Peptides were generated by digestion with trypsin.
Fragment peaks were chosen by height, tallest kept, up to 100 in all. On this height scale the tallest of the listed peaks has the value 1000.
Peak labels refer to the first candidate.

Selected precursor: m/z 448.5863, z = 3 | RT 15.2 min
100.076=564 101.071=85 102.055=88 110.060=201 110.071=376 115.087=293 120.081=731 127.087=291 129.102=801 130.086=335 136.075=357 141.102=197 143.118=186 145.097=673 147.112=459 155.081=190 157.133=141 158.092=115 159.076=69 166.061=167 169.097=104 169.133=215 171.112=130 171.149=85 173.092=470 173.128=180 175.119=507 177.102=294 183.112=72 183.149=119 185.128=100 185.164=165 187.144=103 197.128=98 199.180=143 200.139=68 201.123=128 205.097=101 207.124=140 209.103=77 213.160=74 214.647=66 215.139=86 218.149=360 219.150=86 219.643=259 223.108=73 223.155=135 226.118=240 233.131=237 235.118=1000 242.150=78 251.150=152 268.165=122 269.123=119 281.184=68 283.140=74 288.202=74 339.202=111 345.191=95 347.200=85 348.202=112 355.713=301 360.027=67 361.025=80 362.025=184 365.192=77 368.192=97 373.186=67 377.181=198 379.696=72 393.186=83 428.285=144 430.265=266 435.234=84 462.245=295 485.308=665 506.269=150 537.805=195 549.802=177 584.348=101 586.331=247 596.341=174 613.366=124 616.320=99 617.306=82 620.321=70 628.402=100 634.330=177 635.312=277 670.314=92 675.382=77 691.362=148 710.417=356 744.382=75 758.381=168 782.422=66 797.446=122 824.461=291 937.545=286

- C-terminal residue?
  The residue is lysine (K).

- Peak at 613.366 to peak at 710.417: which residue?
  A difference of 97.051 is observed; it matches proline (P), residue mass 97.053.

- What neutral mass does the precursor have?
  Result 1342.737 Da; calc: (m/z − 1.00728) × 3.

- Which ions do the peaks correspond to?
  m/z 101.071: imm. Q
m/z 110.071: imm. H
m/z 129.102: y1-H2O
m/z 130.086: y1-NH3
m/z 145.097: a2
m/z 147.112: y1
m/z 155.081: b2-H2O
m/z 173.092: b2
m/z 200.139: y2-H2O
m/z 201.123: y2-NH3
m/z 214.647: y4^2+
m/z 218.149: y2
m/z 242.150: a3
m/z 268.165: int GPI
m/z 283.140: int PQG
m/z 339.202: int GPIA
m/z 347.200: y7-NH3^2+
m/z 348.202: int PHI
m/z 355.713: y7^2+
m/z 365.192: int HIN
m/z 428.285: y4
m/z 462.245: int PHIN
m/z 485.308: y5
m/z 537.805: y10^2+
m/z 586.331: y11^2+
m/z 596.341: y6-NH3
m/z 613.366: y6
m/z 616.320: b6-H2O
m/z 617.306: b6-NH3
m/z 634.330: b6
m/z 710.417: y7
m/z 824.461: y8
m/z 937.545: y9

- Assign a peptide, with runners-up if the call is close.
  ATPHINPQGPIAK 99%

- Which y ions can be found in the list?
  y1, y2, y4, y5, y6, y7, y8, y9, y10 and y11.

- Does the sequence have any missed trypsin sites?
  No missed cleavages.

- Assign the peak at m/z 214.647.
  m/z 214.647 is labelled y4^2+, which refers to the last 4 residues (PIAK), charge 2+.

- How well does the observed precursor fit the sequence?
  That is an error of +1.0 ppm, since the calculated m/z is 448.5859.